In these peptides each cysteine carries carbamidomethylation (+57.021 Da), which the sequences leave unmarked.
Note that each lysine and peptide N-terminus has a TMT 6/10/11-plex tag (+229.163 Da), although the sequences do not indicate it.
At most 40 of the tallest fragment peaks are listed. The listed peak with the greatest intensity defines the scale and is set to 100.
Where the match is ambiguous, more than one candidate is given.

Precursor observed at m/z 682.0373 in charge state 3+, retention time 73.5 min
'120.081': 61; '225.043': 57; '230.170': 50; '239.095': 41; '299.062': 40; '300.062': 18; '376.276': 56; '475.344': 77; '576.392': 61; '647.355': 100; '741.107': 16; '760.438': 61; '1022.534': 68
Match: TTSQLFDVSEMTVK
Estimated confidence: 90%
Molecular formula: C84[13C]8H152N18[15N]2O29S
Calculated monoisotopic mass: 2043.0964 Da
Explained intensity: 76%
Cleavages seen: 6 of 13
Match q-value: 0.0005
Residues whose order the peaks leave open: T1-Q4, F6-D7, V8-M11
Explained peaks:
'120.081': 61 "immonium F"; '225.043': 57 "unknown"; '230.170': 50 "tag ion"; '239.095': 41 "unknown"; '299.062': 40 "unknown"; '300.062': 18 "unknown"; '376.276': 56 "y1"; '475.344': 77 "y2"; '576.392': 61 "y3"; '647.355': 100 "b4"; '741.107': 16 "unknown"; '760.438': 61 "b5"; '1022.534': 68 "b7"

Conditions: Species sampled: Danio rerio. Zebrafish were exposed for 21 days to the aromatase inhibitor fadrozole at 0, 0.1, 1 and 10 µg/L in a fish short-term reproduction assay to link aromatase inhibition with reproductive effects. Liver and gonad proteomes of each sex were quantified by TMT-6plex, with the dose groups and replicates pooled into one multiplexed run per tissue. Conditions of this sample: material: liver; time: 21 days exposure. Proteolysis: trypsin. Spectra from Q Exactive.